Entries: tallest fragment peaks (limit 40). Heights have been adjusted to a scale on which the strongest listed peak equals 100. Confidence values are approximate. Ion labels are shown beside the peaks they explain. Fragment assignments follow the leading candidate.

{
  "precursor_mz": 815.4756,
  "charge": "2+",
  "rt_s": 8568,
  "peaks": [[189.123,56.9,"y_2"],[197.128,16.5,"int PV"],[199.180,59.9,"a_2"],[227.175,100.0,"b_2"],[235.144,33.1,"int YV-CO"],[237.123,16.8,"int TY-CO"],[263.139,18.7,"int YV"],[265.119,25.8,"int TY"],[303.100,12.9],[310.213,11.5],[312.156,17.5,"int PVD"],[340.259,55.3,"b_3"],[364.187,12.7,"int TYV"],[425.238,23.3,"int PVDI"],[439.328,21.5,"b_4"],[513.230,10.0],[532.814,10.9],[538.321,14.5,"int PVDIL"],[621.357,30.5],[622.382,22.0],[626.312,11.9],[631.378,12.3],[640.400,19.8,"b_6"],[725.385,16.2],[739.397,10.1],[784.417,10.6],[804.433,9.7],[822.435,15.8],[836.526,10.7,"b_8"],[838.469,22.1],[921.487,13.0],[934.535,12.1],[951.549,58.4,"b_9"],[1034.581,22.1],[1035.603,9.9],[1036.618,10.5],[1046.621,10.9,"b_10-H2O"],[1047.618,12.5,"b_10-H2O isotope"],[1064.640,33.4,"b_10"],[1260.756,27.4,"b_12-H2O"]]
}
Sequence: LLIVSNPVDILTYVA 0.75 or ILIVSNPVDILTYVA 0.25
Precursor neutral mass: 1628.937 Da

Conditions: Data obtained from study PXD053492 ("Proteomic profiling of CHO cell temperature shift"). Sample organism: Cricetulus griseus. Recorded for this sample: strain: CHO-K1 (monoclonal antibody producing); material: cells; medium: SFM-II; treatment: 37 °C (no shift). The digestion used trypsin. The instrument in this experiment was Orbitrap Eclipse; ions were fragmented by HCD.